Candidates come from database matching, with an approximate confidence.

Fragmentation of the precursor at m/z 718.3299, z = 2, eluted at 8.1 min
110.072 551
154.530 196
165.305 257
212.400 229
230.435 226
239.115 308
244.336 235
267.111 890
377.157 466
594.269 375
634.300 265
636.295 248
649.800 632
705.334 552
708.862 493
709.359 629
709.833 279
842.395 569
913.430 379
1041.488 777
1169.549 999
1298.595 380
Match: HEQGAAHAAD(-18.01)GYAR (confidence 80%)
Neutral mass: 1434.645 Da
Peaks accounted for: y12 = 1169.549; b2 = 267.111; y11 = 1041.488; y13 2+ = 649.800; y8 = 842.395; y7 = 705.334; immonium H = 110.072; b3-H2O = 377.157; y13 = 1298.595; y9 = 913.430; b6 = 594.269; a2 = 239.115; y6 = 634.300

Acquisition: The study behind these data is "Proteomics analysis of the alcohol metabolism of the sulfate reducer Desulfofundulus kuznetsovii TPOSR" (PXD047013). The sample was prepared from Desulfofundulus sp. TPOSR. Recorded for this sample: strain: TPOSR (DSM 110707); genome: GCF_011393055.1; material: cells; treatment: lactate (20 mM) as electron donor; time: mid-exponential phase. Digestion enzyme: trypsin. Instrument: Orbitrap Exploris 480 (fragmentation by HCD).